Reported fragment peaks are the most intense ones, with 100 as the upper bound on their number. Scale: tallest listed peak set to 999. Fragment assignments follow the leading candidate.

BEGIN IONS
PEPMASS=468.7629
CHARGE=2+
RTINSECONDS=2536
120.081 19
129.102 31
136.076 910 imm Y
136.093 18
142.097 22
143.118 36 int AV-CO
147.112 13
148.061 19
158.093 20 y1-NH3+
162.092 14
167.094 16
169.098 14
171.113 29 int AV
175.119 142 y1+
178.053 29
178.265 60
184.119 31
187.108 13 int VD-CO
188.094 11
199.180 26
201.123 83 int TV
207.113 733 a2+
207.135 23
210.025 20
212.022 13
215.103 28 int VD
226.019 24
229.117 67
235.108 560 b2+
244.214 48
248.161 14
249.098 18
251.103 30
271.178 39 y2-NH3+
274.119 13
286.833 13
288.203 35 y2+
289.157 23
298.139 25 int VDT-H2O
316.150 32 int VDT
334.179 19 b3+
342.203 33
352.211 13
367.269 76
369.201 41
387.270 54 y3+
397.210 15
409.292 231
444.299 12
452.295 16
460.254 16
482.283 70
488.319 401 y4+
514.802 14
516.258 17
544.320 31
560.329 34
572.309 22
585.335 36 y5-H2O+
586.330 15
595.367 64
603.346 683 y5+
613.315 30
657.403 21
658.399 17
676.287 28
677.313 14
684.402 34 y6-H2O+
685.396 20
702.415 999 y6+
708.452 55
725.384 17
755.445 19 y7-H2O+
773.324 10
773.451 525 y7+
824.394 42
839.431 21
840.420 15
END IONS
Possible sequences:
* YAVDTVLR [very high, 99%]
Chemical formula: C42H69N11O13 | Mass error: +3.9 ppm | Intensity explained: 77% | Cleavages seen: 7 of 7 | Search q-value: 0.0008 | Observed mass: 935.511 Da

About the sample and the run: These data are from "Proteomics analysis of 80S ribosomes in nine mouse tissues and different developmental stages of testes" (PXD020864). The sample was taken from Mus musculus. Experimental condition: material: brain; time: adult; extract: 80S ribosome (monosome) proteins. Proteins were digested with trypsin. Spectra from Orbitrap Fusion Lumos, fragmentation method HCD.